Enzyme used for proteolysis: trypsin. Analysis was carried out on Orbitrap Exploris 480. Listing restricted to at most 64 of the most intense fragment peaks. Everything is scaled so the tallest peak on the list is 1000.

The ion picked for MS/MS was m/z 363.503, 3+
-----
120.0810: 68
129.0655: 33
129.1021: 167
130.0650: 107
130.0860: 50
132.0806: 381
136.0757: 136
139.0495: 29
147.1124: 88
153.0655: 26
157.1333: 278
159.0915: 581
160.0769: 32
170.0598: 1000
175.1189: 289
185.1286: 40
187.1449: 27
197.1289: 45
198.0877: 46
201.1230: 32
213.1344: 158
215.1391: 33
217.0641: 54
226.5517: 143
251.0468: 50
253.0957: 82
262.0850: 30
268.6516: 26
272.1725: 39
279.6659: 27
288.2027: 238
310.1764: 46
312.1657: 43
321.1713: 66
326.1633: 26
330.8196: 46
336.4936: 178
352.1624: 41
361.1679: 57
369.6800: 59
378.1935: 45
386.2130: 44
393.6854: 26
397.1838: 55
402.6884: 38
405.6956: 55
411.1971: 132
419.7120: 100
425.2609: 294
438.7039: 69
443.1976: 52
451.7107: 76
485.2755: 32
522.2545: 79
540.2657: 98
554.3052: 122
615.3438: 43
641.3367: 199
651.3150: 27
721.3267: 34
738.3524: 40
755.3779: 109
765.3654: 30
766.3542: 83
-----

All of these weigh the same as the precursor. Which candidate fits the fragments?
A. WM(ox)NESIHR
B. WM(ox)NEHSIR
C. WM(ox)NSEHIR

C fits best. Matched b and y ions by option: 8 for A, 7 for B and 10 for C.

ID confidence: 99%
Fragment assignments:
159.0915  immonium W
425.2609  y3+
175.1189  y1+
288.2027  y2+
641.3367  y5+
213.1344  y3++
554.3052  y4+
755.3779  y6+
419.7120  y7-CH4SO++
451.7107  y7++
321.1713  y5++
369.6800  y6-NH3++
443.1976  y7-NH3++
378.1935  y6++
312.1657  y5-H2O++
738.3524  y6-NH3+
268.6516  y4-H2O++